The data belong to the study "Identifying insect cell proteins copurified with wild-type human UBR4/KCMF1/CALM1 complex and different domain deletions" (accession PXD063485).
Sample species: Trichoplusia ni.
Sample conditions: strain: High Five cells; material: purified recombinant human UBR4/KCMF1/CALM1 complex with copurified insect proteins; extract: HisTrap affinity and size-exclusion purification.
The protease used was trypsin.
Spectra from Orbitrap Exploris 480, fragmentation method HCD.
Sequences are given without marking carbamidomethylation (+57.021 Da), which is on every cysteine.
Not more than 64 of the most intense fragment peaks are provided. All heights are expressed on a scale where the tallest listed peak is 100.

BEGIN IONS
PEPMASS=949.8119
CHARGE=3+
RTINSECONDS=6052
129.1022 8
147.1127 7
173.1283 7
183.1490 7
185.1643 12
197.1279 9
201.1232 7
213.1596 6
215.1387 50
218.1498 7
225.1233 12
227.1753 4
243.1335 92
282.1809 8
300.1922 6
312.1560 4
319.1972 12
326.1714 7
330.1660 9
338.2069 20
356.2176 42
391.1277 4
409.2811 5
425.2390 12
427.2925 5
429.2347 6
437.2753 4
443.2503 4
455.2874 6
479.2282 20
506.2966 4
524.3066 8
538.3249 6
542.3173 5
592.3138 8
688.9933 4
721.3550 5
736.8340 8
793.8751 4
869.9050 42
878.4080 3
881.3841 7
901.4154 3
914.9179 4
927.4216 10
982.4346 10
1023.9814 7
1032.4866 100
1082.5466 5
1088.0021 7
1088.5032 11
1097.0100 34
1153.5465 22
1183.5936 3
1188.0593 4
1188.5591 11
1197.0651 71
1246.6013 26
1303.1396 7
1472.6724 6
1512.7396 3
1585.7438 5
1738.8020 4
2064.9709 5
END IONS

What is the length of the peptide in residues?
25 residues.

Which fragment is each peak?
147.11 is y1, 218.15 is y2, 319.20 is y3, 479.23 is y4, 592.31 is y5, 721.36 is y6, 881.38 is y7, 982.43 is y8, 1738.80 is y15, 869.91 is y15^2, 927.42 is y16^2, 1032.49 is y18^2, 1097.01 is y19^2, 1153.55 is y20^2, 1197.07 is y21^2, 1246.60 is y22^2, 1303.14 is y23^2, 243.13 is b2, 356.22 is b3, 455.29 is b4, 542.32 is b5, 129.10 is y1-H2O, 201.12 is y2-NH3, 1023.98 is y18-NH3^2, 1088.00 is y19-H2O^2, 1088.50 is y19-NH3^2, 1188.06 is y21-H2O^2, 1188.56 is y21-NH3^2, 225.12 is b2-H2O, 338.21 is b3-H2O, 437.28 is b4-H2O, 524.31 is b5-H2O, 215.14 is a2, 427.29 is a4, 185.16 is internal-LV-CO, 213.16 is internal-LV, 227.18 is internal-LL, 282.18 is internal-LVS-H2O, 300.19 is internal-LVS, 312.16 is internal-SLE-H2O, 326.17 is internal-PID, 330.17 is internal-SLE, 391.13 is internal-TCE, 429.23 is internal-VSLE

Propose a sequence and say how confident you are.
ELLVSLEPIDGMANRNITCEICTAK
Certainty: very likely